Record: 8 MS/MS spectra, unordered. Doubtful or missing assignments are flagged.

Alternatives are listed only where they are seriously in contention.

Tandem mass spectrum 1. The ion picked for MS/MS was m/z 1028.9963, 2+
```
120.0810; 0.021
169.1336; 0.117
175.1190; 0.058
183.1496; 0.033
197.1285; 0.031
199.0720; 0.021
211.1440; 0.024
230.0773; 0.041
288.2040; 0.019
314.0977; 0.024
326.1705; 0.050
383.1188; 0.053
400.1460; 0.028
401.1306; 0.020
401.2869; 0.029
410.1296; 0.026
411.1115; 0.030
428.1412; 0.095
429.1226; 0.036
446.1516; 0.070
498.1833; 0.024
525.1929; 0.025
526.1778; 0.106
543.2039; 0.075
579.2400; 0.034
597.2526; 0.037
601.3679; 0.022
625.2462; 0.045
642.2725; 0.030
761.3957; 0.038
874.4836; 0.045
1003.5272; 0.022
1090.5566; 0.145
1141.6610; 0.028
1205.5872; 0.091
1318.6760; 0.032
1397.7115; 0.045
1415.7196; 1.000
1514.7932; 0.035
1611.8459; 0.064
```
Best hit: ESDNPVPLDSELC[+57.0215]AEILR
ID confidence: 99%
PTMs: carbamidomethylation on C13; Calculated mass: 2055.9783 Da
Labelled peaks:
```
120.0810; 0.021 = ?
169.1336; 0.117 = int. PV-CO
175.1190; 0.058 = y1+
183.1496; 0.033 = int. PL-CO
197.1285; 0.031 = int. PV
199.0720; 0.021 = b2-H2O+
211.1440; 0.024 = int. PL
230.0773; 0.041 = int. DN
288.2040; 0.019 = y2+
314.0977; 0.024 = b3-H2O+
326.1705; 0.050 = int. PLD
383.1188; 0.053 = ?
400.1460; 0.028 = ?
401.1306; 0.020 = ?
401.2869; 0.029 = y3+
410.1296; 0.026 = ?
411.1115; 0.030 = ?
428.1412; 0.095 = b4-H2O+
429.1226; 0.036 = b4-NH3+
446.1516; 0.070 = b4+
498.1833; 0.024 = ?
525.1929; 0.025 = b5-H2O+
526.1778; 0.106 = b5-NH3+
543.2039; 0.075 = b5+
579.2400; 0.034 = ?
597.2526; 0.037 = ?
601.3679; 0.022 = y5+
625.2462; 0.045 = b6-NH3+
642.2725; 0.030 = b6+
761.3957; 0.038 = y6+
874.4836; 0.045 = y7+
1003.5272; 0.022 = y8+
1090.5566; 0.145 = y9+
1141.6610; 0.028 = ?
1205.5872; 0.091 = y10+
1318.6760; 0.032 = y11+
1397.7115; 0.045 = y12-H2O+
1415.7196; 1.000 = y12+
1514.7932; 0.035 = y13+
1611.8459; 0.064 = y14+
```

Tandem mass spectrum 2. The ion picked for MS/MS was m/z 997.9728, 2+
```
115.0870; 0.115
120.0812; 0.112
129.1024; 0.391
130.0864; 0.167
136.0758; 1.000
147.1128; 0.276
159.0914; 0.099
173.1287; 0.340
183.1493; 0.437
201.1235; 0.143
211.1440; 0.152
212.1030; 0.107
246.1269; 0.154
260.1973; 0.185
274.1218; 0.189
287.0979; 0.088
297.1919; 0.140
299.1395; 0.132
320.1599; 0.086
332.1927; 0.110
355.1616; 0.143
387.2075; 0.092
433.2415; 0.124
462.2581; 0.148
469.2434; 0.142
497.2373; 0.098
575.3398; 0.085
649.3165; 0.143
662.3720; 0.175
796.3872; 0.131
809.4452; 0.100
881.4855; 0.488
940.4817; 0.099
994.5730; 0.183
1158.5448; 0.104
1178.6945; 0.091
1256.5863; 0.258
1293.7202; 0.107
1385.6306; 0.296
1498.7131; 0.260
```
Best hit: GDGGPILESNDMFSLSDIK
ID confidence: 99%
PTMs: none; Calculated mass: 1993.9303 Da
Labelled peaks:
```
115.0870; 0.115 = ?
120.0812; 0.112 = imm. F
129.1024; 0.391 = y1-H2O+
130.0864; 0.167 = y1-NH3+
136.0758; 1.000 = ?
147.1128; 0.276 = y1+
159.0914; 0.099 = ?
173.1287; 0.340 = ?
183.1493; 0.437 = ?
201.1235; 0.143 = ?
211.1440; 0.152 = ?
212.1030; 0.107 = int. GGP
246.1269; 0.154 = ?
260.1973; 0.185 = y2+
274.1218; 0.189 = ?
287.0979; 0.088 = b4+
297.1919; 0.140 = ?
299.1395; 0.132 = ?
320.1599; 0.086 = ?
332.1927; 0.110 = ?
355.1616; 0.143 = ?
387.2075; 0.092 = ?
433.2415; 0.124 = ?
462.2581; 0.148 = y4+
469.2434; 0.142 = a6+
497.2373; 0.098 = b6+
575.3398; 0.085 = y5+
649.3165; 0.143 = ?
662.3720; 0.175 = y6+
796.3872; 0.131 = ?
809.4452; 0.100 = y7+
881.4855; 0.488 = ?
940.4817; 0.099 = y8+
994.5730; 0.183 = ?
1158.5448; 0.104 = ?
1178.6945; 0.091 = ?
1256.5863; 0.258 = y11+
1293.7202; 0.107 = ?
1385.6306; 0.296 = y12+
1498.7131; 0.260 = y13+
```

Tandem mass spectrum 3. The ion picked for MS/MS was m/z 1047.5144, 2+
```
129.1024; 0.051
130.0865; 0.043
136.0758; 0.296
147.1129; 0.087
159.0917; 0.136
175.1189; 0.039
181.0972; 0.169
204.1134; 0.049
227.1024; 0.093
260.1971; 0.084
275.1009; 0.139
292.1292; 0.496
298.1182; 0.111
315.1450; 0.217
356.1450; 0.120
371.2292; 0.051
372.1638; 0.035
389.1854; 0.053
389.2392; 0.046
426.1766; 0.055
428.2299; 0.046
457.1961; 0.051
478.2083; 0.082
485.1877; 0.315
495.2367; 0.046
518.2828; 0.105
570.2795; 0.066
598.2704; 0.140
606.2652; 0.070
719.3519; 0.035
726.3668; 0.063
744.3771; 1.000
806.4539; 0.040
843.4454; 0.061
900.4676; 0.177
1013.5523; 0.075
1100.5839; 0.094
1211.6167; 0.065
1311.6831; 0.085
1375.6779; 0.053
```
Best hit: YQWQIM[+15.9949]QSLGVPEEEIK
ID confidence: 99%
PTMs: oxidation on M6; Calculated mass: 2093.0139 Da
Labelled peaks:
```
129.1024; 0.051 = y1-H2O+
130.0865; 0.043 = y1-NH3+
136.0758; 0.296 = imm. Y
147.1129; 0.087 = y1+
159.0917; 0.136 = imm. W
175.1189; 0.039 = ?
181.0972; 0.169 = ?
204.1134; 0.049 = ?
227.1024; 0.093 = int. PE
260.1971; 0.084 = y2+
275.1009; 0.139 = b2-NH3+
292.1292; 0.496 = b2+
298.1182; 0.111 = ?
315.1450; 0.217 = int. QW
356.1450; 0.120 = int. PEE
371.2292; 0.051 = y3-H2O+
372.1638; 0.035 = ?
389.1854; 0.053 = int. QIM[+15.9949]
389.2392; 0.046 = y3+
426.1766; 0.055 = ?
428.2299; 0.046 = int. WQI
457.1961; 0.051 = ?
478.2083; 0.082 = b3+
485.1877; 0.315 = int. PEEE
495.2367; 0.046 = ?
518.2828; 0.105 = y4+
570.2795; 0.066 = ?
598.2704; 0.140 = int. PEEEI
606.2652; 0.070 = b4+
719.3519; 0.035 = b5+
726.3668; 0.063 = y6-H2O+
744.3771; 1.000 = y6+
806.4539; 0.040 = ?
843.4454; 0.061 = y7+
900.4676; 0.177 = y8+
1013.5523; 0.075 = y9+
1100.5839; 0.094 = y10+
1211.6167; 0.065 = y11-NH3+
1311.6831; 0.085 = y12-CH4SO+
1375.6779; 0.053 = y12+
```

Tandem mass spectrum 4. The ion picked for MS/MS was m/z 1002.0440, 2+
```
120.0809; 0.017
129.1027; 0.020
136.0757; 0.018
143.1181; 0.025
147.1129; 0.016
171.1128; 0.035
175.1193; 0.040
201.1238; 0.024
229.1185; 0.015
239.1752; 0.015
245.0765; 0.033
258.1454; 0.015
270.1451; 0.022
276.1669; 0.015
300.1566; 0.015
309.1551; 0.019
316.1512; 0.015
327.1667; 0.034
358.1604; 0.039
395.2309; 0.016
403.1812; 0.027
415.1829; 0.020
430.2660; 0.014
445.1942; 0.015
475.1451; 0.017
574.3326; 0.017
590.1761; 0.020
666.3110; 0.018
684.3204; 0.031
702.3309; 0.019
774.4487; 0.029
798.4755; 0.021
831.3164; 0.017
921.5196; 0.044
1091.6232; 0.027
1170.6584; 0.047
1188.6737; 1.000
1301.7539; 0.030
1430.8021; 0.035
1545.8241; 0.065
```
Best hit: GLSSLDEIPGLFSLANITR
ID confidence: 99%
PTMs: none; Calculated mass: 2002.0735 Da
Labelled peaks:
```
120.0809; 0.017 = imm. F
129.1027; 0.020 = ?
136.0757; 0.018 = ?
143.1181; 0.025 = a2+
147.1129; 0.016 = ?
171.1128; 0.035 = b2+
175.1193; 0.040 = y1+
201.1238; 0.024 = int. LS
229.1185; 0.015 = int. LD
239.1752; 0.015 = ?
245.0765; 0.033 = int. DE
258.1454; 0.015 = b3+
270.1451; 0.022 = ?
276.1669; 0.015 = y2+
300.1566; 0.015 = ?
309.1551; 0.019 = ?
316.1512; 0.015 = int. SLD
327.1667; 0.034 = b4-H2O+
358.1604; 0.039 = int. LDE
395.2309; 0.016 = ?
403.1812; 0.027 = int. SSLD
415.1829; 0.020 = ?
430.2660; 0.014 = ?
445.1942; 0.015 = int. SLDE
475.1451; 0.017 = ?
574.3326; 0.017 = y5+
590.1761; 0.020 = ?
666.3110; 0.018 = ?
684.3204; 0.031 = b7-H2O+
702.3309; 0.019 = b7+
774.4487; 0.029 = y7+
798.4755; 0.021 = ?
831.3164; 0.017 = ?
921.5196; 0.044 = y8+
1091.6232; 0.027 = y10+
1170.6584; 0.047 = y11-H2O+
1188.6737; 1.000 = y11+
1301.7539; 0.030 = y12+
1430.8021; 0.035 = y13+
1545.8241; 0.065 = y14+
```

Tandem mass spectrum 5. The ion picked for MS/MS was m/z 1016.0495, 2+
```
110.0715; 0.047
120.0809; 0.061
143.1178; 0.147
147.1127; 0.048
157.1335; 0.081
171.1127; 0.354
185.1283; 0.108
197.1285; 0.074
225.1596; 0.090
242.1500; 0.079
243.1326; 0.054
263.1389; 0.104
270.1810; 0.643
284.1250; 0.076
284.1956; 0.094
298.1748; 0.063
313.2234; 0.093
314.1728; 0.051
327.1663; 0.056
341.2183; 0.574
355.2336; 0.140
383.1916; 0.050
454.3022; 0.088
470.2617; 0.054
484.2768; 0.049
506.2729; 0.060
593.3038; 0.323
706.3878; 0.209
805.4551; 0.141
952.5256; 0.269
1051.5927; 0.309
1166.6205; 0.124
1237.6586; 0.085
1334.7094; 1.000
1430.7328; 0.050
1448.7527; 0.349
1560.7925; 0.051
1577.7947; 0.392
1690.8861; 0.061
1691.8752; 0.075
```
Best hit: LQVLEC[+57.0215]VC[+57.0215]GSLSLGLRAR
ID confidence: 60%
Labelled peaks:
```
110.0715; 0.047 = ?
120.0809; 0.061 = ?
143.1178; 0.147 = ?
147.1127; 0.048 = ?
157.1335; 0.081 = ?
171.1127; 0.354 = ?
185.1283; 0.108 = ?
197.1285; 0.074 = ?
225.1596; 0.090 = ?
242.1500; 0.079 = b2+
243.1326; 0.054 = ?
263.1389; 0.104 = ?
270.1810; 0.643 = ?
284.1250; 0.076 = ?
284.1956; 0.094 = int. LGL
298.1748; 0.063 = ?
313.2234; 0.093 = a3+
314.1728; 0.051 = ?
327.1663; 0.056 = ?
341.2183; 0.574 = b3+
355.2336; 0.140 = ?
383.1916; 0.050 = ?
454.3022; 0.088 = b4+
470.2617; 0.054 = int. QVLE
484.2768; 0.049 = ?
506.2729; 0.060 = ?
593.3038; 0.323 = ?
706.3878; 0.209 = ?
805.4551; 0.141 = ?
952.5256; 0.269 = ?
1051.5927; 0.309 = ?
1166.6205; 0.124 = ?
1237.6586; 0.085 = ?
1334.7094; 1.000 = ?
1430.7328; 0.050 = y13-H2O+
1448.7527; 0.349 = y13+
1560.7925; 0.051 = ?
1577.7947; 0.392 = y14+
1690.8861; 0.061 = y15+
1691.8752; 0.075 = y15+ iso1
```

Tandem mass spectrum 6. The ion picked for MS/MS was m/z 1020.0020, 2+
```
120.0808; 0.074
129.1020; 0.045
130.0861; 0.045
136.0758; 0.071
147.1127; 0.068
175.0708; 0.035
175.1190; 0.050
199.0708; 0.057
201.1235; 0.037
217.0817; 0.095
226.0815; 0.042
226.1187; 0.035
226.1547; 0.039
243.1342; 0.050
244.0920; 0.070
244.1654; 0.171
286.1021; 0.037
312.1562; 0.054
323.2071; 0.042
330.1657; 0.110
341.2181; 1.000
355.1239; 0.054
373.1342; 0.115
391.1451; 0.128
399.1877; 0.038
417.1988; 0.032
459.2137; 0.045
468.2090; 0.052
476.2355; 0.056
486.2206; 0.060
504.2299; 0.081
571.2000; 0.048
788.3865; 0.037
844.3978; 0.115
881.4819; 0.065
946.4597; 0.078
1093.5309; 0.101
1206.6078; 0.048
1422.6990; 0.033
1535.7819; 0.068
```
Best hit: SSSEILSELFSAFNADPPK
ID confidence: 99%
PTMs: none; Calculated mass: 2037.9895 Da
Labelled peaks:
```
120.0808; 0.074 = imm. F
129.1020; 0.045 = y1-H2O+
130.0861; 0.045 = y1-NH3+
136.0758; 0.071 = ?
147.1127; 0.068 = y1+
175.0708; 0.035 = b2+
175.1190; 0.050 = ?
199.0708; 0.057 = int. SE-H2O
201.1235; 0.037 = int. LS
217.0817; 0.095 = int. SE
226.0815; 0.042 = ?
226.1187; 0.035 = ?
226.1547; 0.039 = y2-H2O+
243.1342; 0.050 = int. EI
244.0920; 0.070 = b3-H2O+
244.1654; 0.171 = y2+
286.1021; 0.037 = ?
312.1562; 0.054 = int. SEI-H2O
323.2071; 0.042 = y3-H2O+
330.1657; 0.110 = int. SEI
341.2181; 1.000 = y3+
355.1239; 0.054 = ?
373.1342; 0.115 = b4-H2O+
391.1451; 0.128 = b4+
399.1877; 0.038 = ?
417.1988; 0.032 = int. SSEI
459.2137; 0.045 = ?
468.2090; 0.052 = ?
476.2355; 0.056 = a5+
486.2206; 0.060 = b5-H2O+
504.2299; 0.081 = b5+
571.2000; 0.048 = ?
788.3865; 0.037 = y7+
844.3978; 0.115 = ?
881.4819; 0.065 = ?
946.4597; 0.078 = b9+
1093.5309; 0.101 = b10+
1206.6078; 0.048 = y11+
1422.6990; 0.033 = y13+
1535.7819; 0.068 = y14+
```

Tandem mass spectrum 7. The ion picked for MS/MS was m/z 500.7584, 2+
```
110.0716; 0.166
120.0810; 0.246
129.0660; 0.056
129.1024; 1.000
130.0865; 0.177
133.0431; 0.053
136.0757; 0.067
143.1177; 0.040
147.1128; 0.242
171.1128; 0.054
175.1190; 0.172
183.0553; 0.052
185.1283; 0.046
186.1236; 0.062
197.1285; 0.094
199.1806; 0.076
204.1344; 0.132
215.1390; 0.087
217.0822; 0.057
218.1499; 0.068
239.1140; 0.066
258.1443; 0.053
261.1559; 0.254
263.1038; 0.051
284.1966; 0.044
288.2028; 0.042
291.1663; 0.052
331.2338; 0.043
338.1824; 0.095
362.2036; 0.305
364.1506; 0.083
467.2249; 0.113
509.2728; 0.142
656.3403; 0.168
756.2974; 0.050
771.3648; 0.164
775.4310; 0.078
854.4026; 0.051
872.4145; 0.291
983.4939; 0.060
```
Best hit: KTDFFTGGK
ID confidence: 99%
PTMs: none; Calculated mass: 999.5025 Da
Labelled peaks:
```
110.0716; 0.166 = ?
120.0810; 0.246 = imm. F
129.0660; 0.056 = ?
129.1024; 1.000 = y1-H2O+
130.0865; 0.177 = y1-NH3+
133.0431; 0.053 = ?
136.0757; 0.067 = ?
143.1177; 0.040 = ?
147.1128; 0.242 = y1+
171.1128; 0.054 = ?
175.1190; 0.172 = ?
183.0553; 0.052 = ?
185.1283; 0.046 = ?
186.1236; 0.062 = y2-H2O+
197.1285; 0.094 = ?
199.1806; 0.076 = ?
204.1344; 0.132 = y2+
215.1390; 0.087 = ?
217.0822; 0.057 = int. TD
218.1499; 0.068 = ?
239.1140; 0.066 = ?
258.1443; 0.053 = ?
261.1559; 0.254 = y3+
263.1038; 0.051 = int. DF
284.1966; 0.044 = ?
288.2028; 0.042 = ?
291.1663; 0.052 = ?
331.2338; 0.043 = ?
338.1824; 0.095 = ?
362.2036; 0.305 = y4+
364.1506; 0.083 = int. TDF
467.2249; 0.113 = ?
509.2728; 0.142 = y5+
656.3403; 0.168 = y6+
756.2974; 0.050 = ?
771.3648; 0.164 = y7+
775.4310; 0.078 = ?
854.4026; 0.051 = b8+
872.4145; 0.291 = y8+
983.4939; 0.060 = ?
```

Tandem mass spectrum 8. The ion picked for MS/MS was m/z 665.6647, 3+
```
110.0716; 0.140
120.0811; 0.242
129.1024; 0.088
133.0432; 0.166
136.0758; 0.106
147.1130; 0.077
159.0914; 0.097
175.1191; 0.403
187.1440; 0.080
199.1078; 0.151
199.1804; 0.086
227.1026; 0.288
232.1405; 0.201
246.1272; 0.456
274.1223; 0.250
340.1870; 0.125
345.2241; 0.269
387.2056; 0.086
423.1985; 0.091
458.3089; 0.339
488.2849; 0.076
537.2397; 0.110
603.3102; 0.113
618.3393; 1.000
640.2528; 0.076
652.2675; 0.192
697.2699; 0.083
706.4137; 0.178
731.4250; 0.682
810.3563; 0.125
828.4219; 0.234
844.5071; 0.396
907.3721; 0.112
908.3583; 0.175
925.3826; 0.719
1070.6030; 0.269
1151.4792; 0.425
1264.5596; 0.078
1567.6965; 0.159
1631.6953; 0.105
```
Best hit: C[+57.0215]IDNHGLDPELLC[+57.0215]ILGR
ID confidence: 99%
PTMs: carbamidomethylation on C1 and carbamidomethylation on C13; Calculated mass: 1993.9714 Da
Labelled peaks:
```
110.0716; 0.140 = imm. H
120.0811; 0.242 = ?
129.1024; 0.088 = ?
133.0432; 0.166 = a1+
136.0758; 0.106 = ?
147.1130; 0.077 = ?
159.0914; 0.097 = ?
175.1191; 0.403 = y1+
187.1440; 0.080 = ?
199.1078; 0.151 = int. PE-CO
199.1804; 0.086 = ?
227.1026; 0.288 = int. PE
232.1405; 0.201 = y2+
246.1272; 0.456 = a2+
274.1223; 0.250 = b2+
340.1870; 0.125 = int. PEL
345.2241; 0.269 = y3+
387.2056; 0.086 = int. LLC[+57.0215]
423.1985; 0.091 = int. HGLD
458.3089; 0.339 = y4+
488.2849; 0.076 = ?
537.2397; 0.110 = ?
603.3102; 0.113 = ?
618.3393; 1.000 = y5+
640.2528; 0.076 = b5+
652.2675; 0.192 = ?
697.2699; 0.083 = b6+
706.4137; 0.178 = ?
731.4250; 0.682 = y6+
810.3563; 0.125 = b7+
828.4219; 0.234 = ?
844.5071; 0.396 = y7+
907.3721; 0.112 = b8-H2O+
908.3583; 0.175 = b8-NH3+
925.3826; 0.719 = b8+
1070.6030; 0.269 = y9+
1151.4792; 0.425 = b10+
1264.5596; 0.078 = b11+
1567.6965; 0.159 = ?
1631.6953; 0.105 = ?
```

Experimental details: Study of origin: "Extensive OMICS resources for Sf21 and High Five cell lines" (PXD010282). Organisms in this study: Spodoptera frugiperda and Trichoplusia ni. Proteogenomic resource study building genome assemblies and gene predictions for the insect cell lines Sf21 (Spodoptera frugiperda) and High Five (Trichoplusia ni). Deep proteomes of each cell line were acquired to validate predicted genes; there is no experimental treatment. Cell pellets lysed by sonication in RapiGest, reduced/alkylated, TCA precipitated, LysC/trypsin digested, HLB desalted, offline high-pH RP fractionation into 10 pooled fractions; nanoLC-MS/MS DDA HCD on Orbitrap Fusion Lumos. Proteolysis was carried out with trypsin. Fragment m/z values are singly charged equivalents where a charge could be assigned, and as recorded otherwise.